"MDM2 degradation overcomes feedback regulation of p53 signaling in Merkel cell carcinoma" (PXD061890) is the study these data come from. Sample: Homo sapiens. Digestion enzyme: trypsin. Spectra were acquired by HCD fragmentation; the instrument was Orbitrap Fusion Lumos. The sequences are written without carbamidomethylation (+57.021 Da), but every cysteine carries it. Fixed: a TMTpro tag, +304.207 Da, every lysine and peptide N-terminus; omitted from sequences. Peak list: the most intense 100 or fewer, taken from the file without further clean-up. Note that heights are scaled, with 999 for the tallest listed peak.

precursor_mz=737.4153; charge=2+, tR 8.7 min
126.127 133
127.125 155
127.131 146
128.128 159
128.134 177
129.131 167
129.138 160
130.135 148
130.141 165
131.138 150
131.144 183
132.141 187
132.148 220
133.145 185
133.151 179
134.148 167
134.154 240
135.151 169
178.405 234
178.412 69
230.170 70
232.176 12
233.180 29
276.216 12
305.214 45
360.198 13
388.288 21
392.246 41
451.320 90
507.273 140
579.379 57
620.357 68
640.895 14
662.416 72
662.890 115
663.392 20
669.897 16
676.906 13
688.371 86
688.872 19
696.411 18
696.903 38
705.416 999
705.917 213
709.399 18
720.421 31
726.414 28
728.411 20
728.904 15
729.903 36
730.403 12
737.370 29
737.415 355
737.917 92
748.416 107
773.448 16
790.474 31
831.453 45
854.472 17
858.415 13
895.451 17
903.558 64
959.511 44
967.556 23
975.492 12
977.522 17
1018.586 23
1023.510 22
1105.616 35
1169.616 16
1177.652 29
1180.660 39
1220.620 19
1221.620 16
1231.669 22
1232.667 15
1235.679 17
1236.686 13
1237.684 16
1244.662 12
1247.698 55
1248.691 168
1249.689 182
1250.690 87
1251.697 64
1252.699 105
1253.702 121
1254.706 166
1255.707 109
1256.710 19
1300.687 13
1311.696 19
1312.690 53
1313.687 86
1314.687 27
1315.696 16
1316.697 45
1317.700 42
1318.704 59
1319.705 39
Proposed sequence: SDLQM[Oxidation]QK
Match probability: 99%
Runners-up: none
Modified residues: oxidation on M5; Formula: C50[13C]14H110N12[15N]4O20S; Calculated monoisotopic mass: 1472.8154 Da; Intensity explained: 68%; Backbone bonds with an ion: 6 of 6; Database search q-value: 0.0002; From protein: Probable rRNA-processing protein EBP2 (EBNA1BP2, Q99848); Location: 143-149
Annotated peaks:
705.416: parent-CH4SO(2+)
737.415: parent(2+)
134.154: tag reporter
132.148: tag reporter
705.917: parent-CH4SO(2+)+i
132.141: tag reporter
133.145: tag reporter
131.144: tag reporter
133.151: tag reporter
128.134: tag reporter
135.151: tag reporter
129.131: tag reporter
134.148: tag reporter
130.141: tag reporter
129.138: tag reporter
128.128: tag reporter
127.125: tag reporter
131.138: tag reporter
130.135: tag reporter
127.131: tag reporter
507.273: b2
126.127: tag reporter
748.416: b4
737.917: parent(2+)+i
451.320: y1
662.416: y3-CH4SO
620.357: b3
903.558: y5-CH4SO
579.379: y2
831.453: b5-CH4SO
305.214: tag ion
959.511: b6-CH4SO
392.246: b1
720.421: a4
790.474: y4-CH4SO
726.414: y3
967.556: y5
1018.586: y6-CH4SO
1023.510: b6
728.411: parent-H2O(2+)
854.472: y4
895.451: b5